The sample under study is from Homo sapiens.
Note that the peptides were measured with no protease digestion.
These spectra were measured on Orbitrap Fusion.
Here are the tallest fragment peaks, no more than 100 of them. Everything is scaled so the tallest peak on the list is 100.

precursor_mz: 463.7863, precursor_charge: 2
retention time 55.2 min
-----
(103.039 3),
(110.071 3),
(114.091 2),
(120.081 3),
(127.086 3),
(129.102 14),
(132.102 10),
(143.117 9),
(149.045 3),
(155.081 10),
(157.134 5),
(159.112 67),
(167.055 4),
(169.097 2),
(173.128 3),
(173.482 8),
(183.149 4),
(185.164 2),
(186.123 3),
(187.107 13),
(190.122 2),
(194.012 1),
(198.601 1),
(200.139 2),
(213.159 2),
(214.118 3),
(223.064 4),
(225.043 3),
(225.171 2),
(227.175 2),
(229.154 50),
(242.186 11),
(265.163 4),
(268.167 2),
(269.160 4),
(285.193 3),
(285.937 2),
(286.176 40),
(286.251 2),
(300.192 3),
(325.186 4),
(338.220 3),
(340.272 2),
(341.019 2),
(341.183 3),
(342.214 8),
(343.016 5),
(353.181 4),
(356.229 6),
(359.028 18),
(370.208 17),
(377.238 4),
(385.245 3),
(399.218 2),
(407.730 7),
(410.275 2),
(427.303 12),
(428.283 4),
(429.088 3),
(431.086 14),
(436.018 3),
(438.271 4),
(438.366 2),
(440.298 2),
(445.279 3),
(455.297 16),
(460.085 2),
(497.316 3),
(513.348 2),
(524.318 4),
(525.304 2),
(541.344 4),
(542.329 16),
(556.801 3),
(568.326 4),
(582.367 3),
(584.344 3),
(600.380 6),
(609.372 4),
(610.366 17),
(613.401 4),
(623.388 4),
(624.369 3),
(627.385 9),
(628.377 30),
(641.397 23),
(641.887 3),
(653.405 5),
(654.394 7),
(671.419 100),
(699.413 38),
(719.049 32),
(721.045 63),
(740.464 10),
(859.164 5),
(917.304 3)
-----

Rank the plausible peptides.
SVLKNVPGL [99%]

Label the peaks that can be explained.
m/z 114.09: y1-H2O
m/z 132.10: y1
m/z 159.11: a2
m/z 169.10: b2-H2O
m/z 187.11: b2
m/z 268.17: y3-H2O
m/z 286.18: y3
m/z 300.19: b3
m/z 342.21: int. KNV
m/z 356.23: int. LKN
m/z 385.25: y4
m/z 410.28: b4-H2O
m/z 428.28: b4
m/z 455.30: int. VLKN
m/z 524.32: b5-H2O
m/z 525.30: b5-NH3
m/z 542.33: b5
m/z 613.40: a6
m/z 623.39: b6-H2O
m/z 624.37: b6-NH3
m/z 627.39: y6
m/z 641.40: b6
m/z 740.46: y7